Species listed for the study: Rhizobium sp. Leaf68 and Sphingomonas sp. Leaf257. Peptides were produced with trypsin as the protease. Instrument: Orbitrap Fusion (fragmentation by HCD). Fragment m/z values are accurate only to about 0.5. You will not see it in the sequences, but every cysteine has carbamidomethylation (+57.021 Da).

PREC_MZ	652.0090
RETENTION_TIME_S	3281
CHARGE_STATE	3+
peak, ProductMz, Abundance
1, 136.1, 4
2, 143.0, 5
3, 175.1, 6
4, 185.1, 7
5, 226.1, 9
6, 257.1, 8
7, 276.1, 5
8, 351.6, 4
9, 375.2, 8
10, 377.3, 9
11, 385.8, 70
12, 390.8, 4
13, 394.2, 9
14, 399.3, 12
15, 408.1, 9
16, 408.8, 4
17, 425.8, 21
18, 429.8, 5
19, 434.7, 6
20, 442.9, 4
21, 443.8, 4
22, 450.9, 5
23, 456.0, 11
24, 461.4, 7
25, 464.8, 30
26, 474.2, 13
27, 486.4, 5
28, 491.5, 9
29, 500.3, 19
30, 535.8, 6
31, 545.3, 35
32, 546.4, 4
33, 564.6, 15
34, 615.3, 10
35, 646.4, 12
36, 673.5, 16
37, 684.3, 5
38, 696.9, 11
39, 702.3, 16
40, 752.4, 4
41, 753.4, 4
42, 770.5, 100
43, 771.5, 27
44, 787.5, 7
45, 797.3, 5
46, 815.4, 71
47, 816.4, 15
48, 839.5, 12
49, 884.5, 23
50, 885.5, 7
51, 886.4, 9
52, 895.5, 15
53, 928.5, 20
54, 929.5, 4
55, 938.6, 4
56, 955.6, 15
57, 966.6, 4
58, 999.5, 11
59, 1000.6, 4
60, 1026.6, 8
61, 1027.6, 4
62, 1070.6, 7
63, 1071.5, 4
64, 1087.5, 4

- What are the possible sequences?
  NRNDDSLLAANPQAVVTR
Match confidence: almost certain

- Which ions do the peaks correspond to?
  {"y1": 175.1, "y2": 276.1, "y3": 375.2, "y7++": 385.8, "b7++": 408.1, "y8++": 442.9, "b8++": 464.8, "y4": 474.2, "b9-H2O++": 491.5, "b4 or b9++": 500.3, "b10++": 535.8, "y5": 545.3, "y5 iso1": 546.4, "b5": 615.3, "prec-H2O+++": 646.4, "y6": 673.5, "b6-H2O": 684.3, "b6": 702.3, "y7-H2O": 752.4, "y7": 770.5, "y7 iso1": 771.5, "b7-H2O": 797.3, "b7": 815.4, "b7 iso1": 816.4, "y8": 884.5, "y8 iso1": 885.5, "b8": 928.5, "b8 iso1": 929.5, "y9": 955.6, "b9": 999.5, "b9 iso1": 1000.6, "y10": 1026.6, "y10 iso1": 1027.6, "b10": 1070.6, "b10 iso1": 1071.5}

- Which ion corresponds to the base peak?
  m/z: 770.5 | Ion: y7 | Description: the last 7 residues (PQAVVTR), charge 1+

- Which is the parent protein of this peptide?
  TonB-dependent receptor (N4G62_00160, A0ABU5LKI1, Sphingomonas sanguinis), residues 286 to 303.

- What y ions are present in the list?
  y1, y2, y3, y4, y5, y6, y7, y8, y9 and y10.

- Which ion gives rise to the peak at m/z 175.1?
  m/z 175.1 corresponds to y1, i.e. the last residue (R), charge 1+.